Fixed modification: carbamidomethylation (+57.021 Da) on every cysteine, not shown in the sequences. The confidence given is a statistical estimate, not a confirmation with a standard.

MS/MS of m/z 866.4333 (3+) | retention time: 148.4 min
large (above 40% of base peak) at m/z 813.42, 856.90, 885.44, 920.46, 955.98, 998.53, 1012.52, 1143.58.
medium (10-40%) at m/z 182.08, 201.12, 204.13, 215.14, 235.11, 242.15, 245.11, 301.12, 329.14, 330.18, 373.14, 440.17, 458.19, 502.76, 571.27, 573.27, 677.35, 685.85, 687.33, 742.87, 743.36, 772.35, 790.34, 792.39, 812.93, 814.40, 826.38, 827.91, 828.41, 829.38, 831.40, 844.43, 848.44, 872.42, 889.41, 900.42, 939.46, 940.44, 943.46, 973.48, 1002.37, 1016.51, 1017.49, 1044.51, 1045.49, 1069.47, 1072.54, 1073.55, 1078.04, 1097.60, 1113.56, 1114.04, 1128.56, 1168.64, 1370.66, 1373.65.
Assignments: 242.15 [int. LAG], 573.27 [b6], 685.85 [y12++], 742.87 [y13++], 792.39 [y14++], 827.91 [y15++], 828.41 [y15++ isotope], 920.46 [y17++], 955.98 [y18++], 998.53 [y9-H2O], 1012.52 [y19++], 1078.04 [y20++], 1113.56 [y21++], 1370.66 [y12]
Rank 1: AALDAMLAGQAVNPEQRPSVGCNVK at M+1
Match confidence: toss-up
Observed mass: 2596.278 Da (M+1 peak)

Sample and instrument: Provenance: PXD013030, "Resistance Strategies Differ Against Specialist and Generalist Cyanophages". Digested with trypsin. The instrument was Q Exactive, and the fragmentation method was HCD.